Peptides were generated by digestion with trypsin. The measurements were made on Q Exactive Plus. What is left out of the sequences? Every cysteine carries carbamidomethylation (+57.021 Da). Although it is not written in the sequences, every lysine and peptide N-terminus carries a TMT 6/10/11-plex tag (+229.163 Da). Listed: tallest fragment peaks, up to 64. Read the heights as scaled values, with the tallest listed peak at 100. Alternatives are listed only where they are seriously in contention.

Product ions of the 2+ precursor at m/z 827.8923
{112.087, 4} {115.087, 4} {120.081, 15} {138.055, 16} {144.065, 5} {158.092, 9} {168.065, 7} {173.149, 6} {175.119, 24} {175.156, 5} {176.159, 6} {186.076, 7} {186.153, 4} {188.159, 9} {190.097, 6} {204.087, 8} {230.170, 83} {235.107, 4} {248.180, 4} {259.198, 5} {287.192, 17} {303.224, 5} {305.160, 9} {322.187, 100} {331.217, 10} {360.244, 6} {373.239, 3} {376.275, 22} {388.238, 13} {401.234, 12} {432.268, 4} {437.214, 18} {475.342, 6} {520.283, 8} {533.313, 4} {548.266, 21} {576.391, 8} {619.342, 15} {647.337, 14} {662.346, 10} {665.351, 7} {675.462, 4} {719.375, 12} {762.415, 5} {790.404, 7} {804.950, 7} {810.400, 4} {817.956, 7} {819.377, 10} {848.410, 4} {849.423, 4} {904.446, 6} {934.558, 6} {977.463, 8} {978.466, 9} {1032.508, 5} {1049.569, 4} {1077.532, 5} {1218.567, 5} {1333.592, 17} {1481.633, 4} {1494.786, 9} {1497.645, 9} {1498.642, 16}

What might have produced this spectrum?
- GNFNQNQADDFR (prob. 0.99)

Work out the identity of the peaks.
112.087 imm. R-NH3
120.081 imm. F
158.092 y1-NH3
175.119 y1
230.170 whole tag
259.198 a1
287.192 b1
305.160 y2-NH3
322.187 y2
373.239 a2
401.234 b2
437.214 y3
662.346 b4
790.404 b5
819.377 parent-NH3^2
904.446 b6
1032.508 b7
1218.567 b9
1333.592 b10

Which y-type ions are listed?
y1, y2 and y3.